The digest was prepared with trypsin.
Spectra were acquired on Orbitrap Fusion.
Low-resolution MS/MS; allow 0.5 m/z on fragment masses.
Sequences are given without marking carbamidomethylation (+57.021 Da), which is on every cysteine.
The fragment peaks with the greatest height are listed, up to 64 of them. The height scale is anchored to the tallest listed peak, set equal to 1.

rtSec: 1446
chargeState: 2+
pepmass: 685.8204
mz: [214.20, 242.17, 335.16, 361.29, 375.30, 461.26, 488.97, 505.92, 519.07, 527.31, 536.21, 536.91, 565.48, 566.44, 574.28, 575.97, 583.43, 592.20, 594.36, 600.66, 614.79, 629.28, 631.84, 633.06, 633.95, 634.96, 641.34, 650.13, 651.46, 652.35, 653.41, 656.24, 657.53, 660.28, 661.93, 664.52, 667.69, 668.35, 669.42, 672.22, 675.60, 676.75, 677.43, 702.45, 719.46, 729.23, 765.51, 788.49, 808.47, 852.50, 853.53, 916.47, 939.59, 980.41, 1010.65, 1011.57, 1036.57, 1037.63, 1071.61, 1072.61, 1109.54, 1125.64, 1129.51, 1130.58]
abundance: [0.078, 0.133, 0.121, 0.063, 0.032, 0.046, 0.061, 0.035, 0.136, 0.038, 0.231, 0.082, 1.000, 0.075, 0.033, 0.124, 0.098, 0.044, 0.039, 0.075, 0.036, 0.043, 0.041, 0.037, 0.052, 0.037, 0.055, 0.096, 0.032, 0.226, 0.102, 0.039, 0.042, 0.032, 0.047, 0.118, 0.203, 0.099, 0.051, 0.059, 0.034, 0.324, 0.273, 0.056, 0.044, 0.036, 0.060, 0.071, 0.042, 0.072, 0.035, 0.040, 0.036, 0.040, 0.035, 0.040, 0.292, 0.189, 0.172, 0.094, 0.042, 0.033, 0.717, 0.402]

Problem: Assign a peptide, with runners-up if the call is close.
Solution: YGNPSSIYQEGR (near certain)

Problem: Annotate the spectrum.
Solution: 214.20 [y(2)-H2O], 335.16 [b(3)], 361.29 [y(3)], 519.07 [b(5) or y(9)^2], 575.97 [y(10)^2], 652.35 [y(5)], 653.41 [y(5) iso1], 676.75 [precursor-H2O^2], 702.45 [b(7)-NH3], 719.46 [b(7)], 765.51 [y(6)], 852.50 [y(7)], 853.53 [y(7) iso1], 939.59 [y(8)], 1010.65 [b(9)], 1036.57 [y(9)], 1037.63 [y(9) iso1]

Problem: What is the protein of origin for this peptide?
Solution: Cysteine desulfurase IscS (iscS, A0AAC9W2X0), residues 30 to 41 (shared; other genes: 1).

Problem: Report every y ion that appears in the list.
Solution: y3, y5, y6, y7, y8, y9 and y10.

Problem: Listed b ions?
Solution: b3, b7 and b9.

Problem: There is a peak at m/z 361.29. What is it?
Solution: Assignment for m/z 361.29: y(3), i.e. the last 3 residues (EGR), charge 1+.